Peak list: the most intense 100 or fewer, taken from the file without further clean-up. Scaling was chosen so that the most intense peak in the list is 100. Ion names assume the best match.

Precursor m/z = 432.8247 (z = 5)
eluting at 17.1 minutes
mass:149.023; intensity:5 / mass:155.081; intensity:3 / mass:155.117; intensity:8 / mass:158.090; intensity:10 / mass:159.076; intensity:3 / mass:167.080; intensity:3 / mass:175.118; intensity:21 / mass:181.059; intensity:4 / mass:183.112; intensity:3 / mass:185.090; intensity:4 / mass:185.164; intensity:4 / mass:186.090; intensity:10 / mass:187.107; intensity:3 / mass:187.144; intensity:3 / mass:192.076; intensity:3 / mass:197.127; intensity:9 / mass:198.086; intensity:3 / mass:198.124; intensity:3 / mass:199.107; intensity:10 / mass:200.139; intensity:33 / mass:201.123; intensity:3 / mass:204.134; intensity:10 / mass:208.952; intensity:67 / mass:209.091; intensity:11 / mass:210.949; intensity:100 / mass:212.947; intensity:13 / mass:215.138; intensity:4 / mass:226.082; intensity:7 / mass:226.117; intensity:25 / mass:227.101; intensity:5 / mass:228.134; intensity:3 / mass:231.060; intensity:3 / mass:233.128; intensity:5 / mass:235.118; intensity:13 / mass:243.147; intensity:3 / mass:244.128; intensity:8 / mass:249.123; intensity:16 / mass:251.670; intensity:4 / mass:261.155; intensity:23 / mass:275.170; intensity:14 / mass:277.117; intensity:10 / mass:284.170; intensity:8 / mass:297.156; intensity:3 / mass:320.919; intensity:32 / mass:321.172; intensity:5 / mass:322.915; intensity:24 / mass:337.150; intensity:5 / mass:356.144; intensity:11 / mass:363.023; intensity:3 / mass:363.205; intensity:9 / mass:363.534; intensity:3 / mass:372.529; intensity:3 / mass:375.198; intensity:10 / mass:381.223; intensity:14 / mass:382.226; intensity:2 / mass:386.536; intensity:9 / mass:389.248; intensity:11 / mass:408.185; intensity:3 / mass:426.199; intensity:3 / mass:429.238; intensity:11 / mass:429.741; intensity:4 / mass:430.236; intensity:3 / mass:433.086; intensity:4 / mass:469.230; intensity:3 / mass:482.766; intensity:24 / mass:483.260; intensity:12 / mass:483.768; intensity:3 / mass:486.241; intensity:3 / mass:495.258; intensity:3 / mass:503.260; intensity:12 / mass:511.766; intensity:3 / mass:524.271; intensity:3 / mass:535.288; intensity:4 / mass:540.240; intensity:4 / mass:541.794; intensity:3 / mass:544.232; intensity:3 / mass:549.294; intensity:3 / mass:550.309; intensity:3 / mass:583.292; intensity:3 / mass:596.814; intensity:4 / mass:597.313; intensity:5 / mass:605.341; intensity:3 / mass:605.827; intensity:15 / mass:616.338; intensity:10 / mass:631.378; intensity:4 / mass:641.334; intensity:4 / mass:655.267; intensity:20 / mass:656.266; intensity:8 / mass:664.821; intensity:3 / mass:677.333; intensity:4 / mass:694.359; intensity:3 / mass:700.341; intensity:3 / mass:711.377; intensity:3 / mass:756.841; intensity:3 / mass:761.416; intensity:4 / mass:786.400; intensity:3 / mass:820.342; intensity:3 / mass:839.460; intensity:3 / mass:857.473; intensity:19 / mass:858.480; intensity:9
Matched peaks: 261.16 [y2], 389.25 [y3], 251.67 [y4++], 631.38 [y5], 857.47 [y7], 429.24 [y7++], 550.31 [y9++], 524.27 [y13+++], 277.12 [b2], 820.34 [b7], 244.13 [y2-NH3], 839.46 [y7-H2O], 541.79 [y9-NH3++], 605.83 [y10-NH3++], 756.84 [b13-NH3++], 249.12 [a2], 429.74 [y7++ 13C], 858.48 [y7 13C]
Match: FENAKDDLQNKPEEIKNK, 99%
PTMs: none | Monoisotopic mass: 2159.0859 Da | Precursor error: +0.6 ppm | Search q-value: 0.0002 | Protein match: Elongation factor Ts, chloroplastic (tsf, Q9TK50) | Location: 128-145 | Organism: Phaeodactylum tricornutum

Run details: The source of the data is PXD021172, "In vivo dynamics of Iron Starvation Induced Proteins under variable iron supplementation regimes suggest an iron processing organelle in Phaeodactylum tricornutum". The biological material was derived from Phaeodactylum tricornutum. Sample details: material: cells. Digestion enzyme: trypsin. Instrument = Q Exactive Plus.